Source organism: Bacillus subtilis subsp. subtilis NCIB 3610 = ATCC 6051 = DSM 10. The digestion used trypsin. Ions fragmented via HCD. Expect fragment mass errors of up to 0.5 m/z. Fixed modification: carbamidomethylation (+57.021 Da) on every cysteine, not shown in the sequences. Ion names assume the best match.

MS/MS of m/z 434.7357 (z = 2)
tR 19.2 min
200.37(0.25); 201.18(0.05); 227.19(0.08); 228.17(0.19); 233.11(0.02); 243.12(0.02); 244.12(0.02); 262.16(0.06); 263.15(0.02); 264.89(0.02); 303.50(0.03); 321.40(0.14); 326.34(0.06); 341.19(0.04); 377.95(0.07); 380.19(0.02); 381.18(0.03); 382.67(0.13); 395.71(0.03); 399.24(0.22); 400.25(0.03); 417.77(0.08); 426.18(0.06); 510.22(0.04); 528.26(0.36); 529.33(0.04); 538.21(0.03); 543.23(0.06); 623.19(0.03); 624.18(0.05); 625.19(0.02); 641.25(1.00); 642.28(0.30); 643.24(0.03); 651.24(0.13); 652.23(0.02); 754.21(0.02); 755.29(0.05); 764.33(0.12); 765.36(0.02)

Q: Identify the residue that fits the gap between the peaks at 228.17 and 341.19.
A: The spacing of 113.02 matches leucine or isoleucine (L/I), whose residue mass is 113.08.

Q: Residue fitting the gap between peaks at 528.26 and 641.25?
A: Here the gap is 112.99, a match for leucine or isoleucine (L/I) with its residue mass of 113.08.

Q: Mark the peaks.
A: 641.25 [y5], 528.26 [y4], 642.28 [y5 iso1], 399.24 [y3], 228.17 [b2], 321.40 [y5²⁺], 262.16 [y2], 341.19 [b3], 529.33 [y4 iso1], 510.22 [y4-H2O], 400.25 [y3 iso1], 381.18 [y3-H2O], 244.12 [y2-H2O]

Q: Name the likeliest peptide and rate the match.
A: NILEHSR
Assignment confidence: very strong, 99%